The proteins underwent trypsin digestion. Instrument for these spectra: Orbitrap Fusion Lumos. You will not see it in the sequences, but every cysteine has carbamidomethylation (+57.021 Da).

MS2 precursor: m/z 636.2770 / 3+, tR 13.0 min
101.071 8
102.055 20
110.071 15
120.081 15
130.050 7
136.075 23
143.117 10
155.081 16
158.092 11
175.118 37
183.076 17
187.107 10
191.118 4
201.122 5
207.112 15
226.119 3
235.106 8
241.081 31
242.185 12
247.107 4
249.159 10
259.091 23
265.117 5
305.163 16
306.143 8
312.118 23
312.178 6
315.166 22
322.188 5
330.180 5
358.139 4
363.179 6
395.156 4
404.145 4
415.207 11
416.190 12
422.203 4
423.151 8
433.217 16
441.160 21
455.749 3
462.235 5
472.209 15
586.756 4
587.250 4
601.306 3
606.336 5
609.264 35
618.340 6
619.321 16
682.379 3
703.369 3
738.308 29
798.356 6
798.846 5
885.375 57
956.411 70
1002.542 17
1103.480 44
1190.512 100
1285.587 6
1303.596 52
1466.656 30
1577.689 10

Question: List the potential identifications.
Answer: [Gln->pyro-Glu]-QAEEYLSFAFEHCHR
Match probability: 0.99
Other possibilities: none

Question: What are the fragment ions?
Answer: Imm-Q (101.071), Imm-E (102.055), Imm-H (110.071), Imm-F (120.081), Imm-Y (136.075), a2 (155.081), y1-17 (158.092), y1 (175.118), b2 (183.076), internal LS (201.122), internal SF-28 (207.112), internal SF (235.106), internal EE-18 (241.081), internal EE (259.091), internal SFA (306.143), b3 (312.118), y2 (312.178), b4-18 (423.151), b4 (441.160), y3 (472.209), y9-18^2 (586.756), y9-17^2 (587.250), y4 (609.264), y5 (738.308), y12^2 (798.356), y6 (885.375), y7 (956.411), y8 (1103.480), y9 (1190.512), y10-18 (1285.587), y10 (1303.596), y11 (1466.656), y12-18 (1577.689)

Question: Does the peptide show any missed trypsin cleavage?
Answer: Zero.

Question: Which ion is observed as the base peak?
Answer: The ion observed at m/z 1190.512 is y9. It represents the last 9 residues (SFAFEHCHR), charge 1+.

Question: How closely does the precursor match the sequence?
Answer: Using the theoretical m/z of 636.2774, one obtains an error of -0.7 ppm.

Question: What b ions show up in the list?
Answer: b2, b3 and b4.